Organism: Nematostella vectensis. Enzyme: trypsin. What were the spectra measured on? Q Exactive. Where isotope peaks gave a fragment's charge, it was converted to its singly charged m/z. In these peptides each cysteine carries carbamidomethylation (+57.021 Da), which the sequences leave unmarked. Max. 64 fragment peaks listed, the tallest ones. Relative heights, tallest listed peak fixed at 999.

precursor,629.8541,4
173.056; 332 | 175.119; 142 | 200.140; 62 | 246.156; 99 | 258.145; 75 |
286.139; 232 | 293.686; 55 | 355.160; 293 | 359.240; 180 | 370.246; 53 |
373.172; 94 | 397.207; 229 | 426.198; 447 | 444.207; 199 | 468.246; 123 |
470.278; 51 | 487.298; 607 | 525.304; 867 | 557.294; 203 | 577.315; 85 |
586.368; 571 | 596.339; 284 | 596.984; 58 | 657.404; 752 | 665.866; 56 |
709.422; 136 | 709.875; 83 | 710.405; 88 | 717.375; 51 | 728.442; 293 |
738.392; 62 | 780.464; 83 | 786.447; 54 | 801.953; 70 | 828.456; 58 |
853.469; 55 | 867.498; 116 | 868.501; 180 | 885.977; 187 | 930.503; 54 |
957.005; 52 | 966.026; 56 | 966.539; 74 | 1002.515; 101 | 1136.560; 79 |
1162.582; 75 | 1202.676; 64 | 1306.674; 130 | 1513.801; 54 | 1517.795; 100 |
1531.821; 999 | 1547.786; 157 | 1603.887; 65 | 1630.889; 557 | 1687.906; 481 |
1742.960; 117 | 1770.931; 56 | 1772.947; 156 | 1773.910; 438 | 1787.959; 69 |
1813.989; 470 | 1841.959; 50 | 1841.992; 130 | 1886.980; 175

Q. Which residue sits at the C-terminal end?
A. That is arginine (R).

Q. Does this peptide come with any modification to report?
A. No modifications to list.

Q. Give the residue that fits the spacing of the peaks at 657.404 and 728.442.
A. Delta = 71.038; match: alanine (A) (residue mass 71.037).

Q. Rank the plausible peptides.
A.
#1 LGAKPGETVLVHGASGGVGTAAVQIAR (prob. 0.98)

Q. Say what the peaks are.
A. 175.119 [y1], 200.140 [internal-AK], 246.156 [y2], 258.145 [internal-VGT], 293.686 [y5^2], 359.240 [y3], 370.246 [b4], 487.298 [y4], 586.368 [y5], 596.984 [b20^3], 657.404 [y6], 717.375 [y16-18^2], 728.442 [y7], 853.469 [b9], 868.501 [y9-18], 885.977 [b20-18^2], 930.503 [b21^2], 957.005 [b22-18^2], 966.026 [b22^2], 1202.676 [b12], 1513.801 [b17-18], 1531.821 [b17], 1630.889 [b18], 1687.906 [b19], 1770.931 [b20-18], 1841.992 [b21-18]

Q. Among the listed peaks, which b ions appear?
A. b4, b9, b12, b17, b18, b19, b20, b21 and b22.

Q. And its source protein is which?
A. Enoyl reductase (ER) domain-containing protein (NEMVEDRAFT_v1g130055, A7SSL9), residues 108 to 134.